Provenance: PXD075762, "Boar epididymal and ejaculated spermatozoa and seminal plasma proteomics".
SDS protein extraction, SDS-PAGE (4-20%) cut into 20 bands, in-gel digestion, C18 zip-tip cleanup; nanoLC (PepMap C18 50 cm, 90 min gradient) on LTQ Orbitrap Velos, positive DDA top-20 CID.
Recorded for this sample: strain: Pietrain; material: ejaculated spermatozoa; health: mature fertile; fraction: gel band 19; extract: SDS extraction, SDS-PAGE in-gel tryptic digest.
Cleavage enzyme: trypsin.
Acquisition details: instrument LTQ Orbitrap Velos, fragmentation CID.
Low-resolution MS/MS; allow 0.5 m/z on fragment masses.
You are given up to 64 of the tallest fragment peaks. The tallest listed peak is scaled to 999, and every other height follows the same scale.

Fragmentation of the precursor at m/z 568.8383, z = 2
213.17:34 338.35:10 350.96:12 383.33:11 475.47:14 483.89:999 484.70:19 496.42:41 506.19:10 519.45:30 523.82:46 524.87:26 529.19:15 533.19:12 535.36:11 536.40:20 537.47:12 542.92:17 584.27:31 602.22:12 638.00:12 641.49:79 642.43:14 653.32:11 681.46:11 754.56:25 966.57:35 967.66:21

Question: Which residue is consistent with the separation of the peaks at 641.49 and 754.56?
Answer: That is a gap of 113.07, so it matches leucine or isoleucine (L/I) (residue mass 113.08).

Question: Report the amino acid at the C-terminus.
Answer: Lysine, i.e. K.

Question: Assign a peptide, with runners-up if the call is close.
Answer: VAPDIGPIINK (confident)

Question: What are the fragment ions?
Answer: {"y5": 584.27, "y6": 641.49, "y7": 754.56, "y9": 966.57, "y9^2": 483.89, "y10^2": 519.45, "b5": 496.42, "b6-NH3": 536.40, "y6+i": 642.43, "y9+i": 967.66}

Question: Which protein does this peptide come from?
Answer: Sperm acrosome associated 4 (SPACA4, D5K890), residues 53 to 63.

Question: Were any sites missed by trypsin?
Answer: No missed sites.

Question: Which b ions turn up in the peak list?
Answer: b5.